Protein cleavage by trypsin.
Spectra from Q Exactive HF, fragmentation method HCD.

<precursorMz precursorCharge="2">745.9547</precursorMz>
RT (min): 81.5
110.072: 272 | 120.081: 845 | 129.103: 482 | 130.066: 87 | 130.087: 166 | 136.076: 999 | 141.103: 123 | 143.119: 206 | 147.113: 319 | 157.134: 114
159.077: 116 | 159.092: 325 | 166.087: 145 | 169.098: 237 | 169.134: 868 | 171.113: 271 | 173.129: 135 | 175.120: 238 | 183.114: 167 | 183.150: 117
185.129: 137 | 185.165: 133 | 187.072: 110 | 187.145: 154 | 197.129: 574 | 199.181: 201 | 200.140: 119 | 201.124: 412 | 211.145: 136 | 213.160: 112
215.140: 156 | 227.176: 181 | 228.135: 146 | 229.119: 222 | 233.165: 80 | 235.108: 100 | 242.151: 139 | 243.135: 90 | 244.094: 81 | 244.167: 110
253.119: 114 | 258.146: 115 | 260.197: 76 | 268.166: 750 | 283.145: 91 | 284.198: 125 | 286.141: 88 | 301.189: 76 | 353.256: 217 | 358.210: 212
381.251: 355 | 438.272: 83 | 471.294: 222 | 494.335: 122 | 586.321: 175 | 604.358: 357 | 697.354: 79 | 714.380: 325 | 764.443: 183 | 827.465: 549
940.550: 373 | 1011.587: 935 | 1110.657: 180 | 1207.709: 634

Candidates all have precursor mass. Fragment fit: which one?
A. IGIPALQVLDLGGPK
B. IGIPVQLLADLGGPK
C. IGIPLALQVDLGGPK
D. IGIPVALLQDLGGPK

D
Compare the matched b and y ions: 12 for A, 13 for B, 13 for C and 16 for D.

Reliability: 0.99
Fragment matches: 1011.587 (y10+) | 268.166 (int GIP) | 1207.709 (y12+) | 827.465 (y8+) | 129.103 (y1-H2O+) | 940.550 (y9+) | 604.358 (y12++) | 381.251 (b4+) | 714.380 (y7+) | 147.113 (y1+) | 171.113 (b2+) | 471.294 (y5+) | 353.256 (a4+) | 358.210 (y4+) | 143.119 (a2+) | 1110.657 (y11+) | 586.321 (y6+) | 130.087 (y1-NH3+) | 228.135 (int LGG) | 284.198 (b3+) | 494.335 (int PVALL) | 244.167 (y2+) | 286.141 (int DLG) | 697.354 (y7-NH3+) | 301.189 (y3+)